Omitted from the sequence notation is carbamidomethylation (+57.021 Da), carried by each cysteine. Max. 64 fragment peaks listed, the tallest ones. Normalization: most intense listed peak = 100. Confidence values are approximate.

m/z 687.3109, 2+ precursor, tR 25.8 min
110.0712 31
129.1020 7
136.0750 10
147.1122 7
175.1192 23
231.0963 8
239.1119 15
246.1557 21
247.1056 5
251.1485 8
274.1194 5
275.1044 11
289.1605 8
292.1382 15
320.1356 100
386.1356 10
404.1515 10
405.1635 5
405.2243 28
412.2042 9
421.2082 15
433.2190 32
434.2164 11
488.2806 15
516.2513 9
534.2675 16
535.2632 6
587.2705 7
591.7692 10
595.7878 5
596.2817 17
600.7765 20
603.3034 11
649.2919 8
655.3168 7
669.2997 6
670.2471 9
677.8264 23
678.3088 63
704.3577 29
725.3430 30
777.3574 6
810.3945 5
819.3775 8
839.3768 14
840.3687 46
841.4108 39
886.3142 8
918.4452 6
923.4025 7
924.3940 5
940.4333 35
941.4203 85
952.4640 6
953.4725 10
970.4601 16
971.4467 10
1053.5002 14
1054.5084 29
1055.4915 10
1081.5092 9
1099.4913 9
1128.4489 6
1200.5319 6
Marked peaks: 175.1192 is y1 +R, 246.1557 is y2 +A, 488.2806 is y4 +LE, 603.3034 is y5 +D, 704.3577 is y6 +T, 841.4108 is y7 +H, 421.2082 is y7(2+), 970.4601 is y8 +E, 1099.4913 is y9 +E, 1200.5319 is y10 +T, 600.7765 is y10(2+), 275.1044 is b2 +(ac)-MT, 404.1515 is b3 +E, 670.2471 is b5 +EH, 886.3142 is b7 +TD, 1128.4489 is b9 +LE, 412.2042 is y7-18(2+), 952.4640 is y8-18, 1081.5092 is y9-18, 591.7692 is y10-18(2+), 386.1356 is b3-18, 678.3088 is parent-18(2+), 110.0712 is imm(H)
Likeliest peptide: (ac)-MTEEHTDLEAR
Assignment confidence: highly likely
Modifications: acetylation on the N-terminus; Elemental formula: C55H88N16O23S; Error: +10.4 ppm; Protein: Caveolin-3 (Cav3, P51637); Position in protein: 2-12; Organism: Mus musculus; Observed mass: 1372.607 Da; Order taken from the database: L8-E9

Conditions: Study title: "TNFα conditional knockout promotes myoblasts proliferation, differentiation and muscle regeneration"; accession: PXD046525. The sample was prepared from Mus musculus. Recorded for this sample: material: primary myoblasts; genotype: floxed control (Tnf flox); time: 2 days differentiation; extract: nuclear protein fraction. Enzyme used for proteolysis: trypsin. Acquisition: HCD on Orbitrap Exploris 480.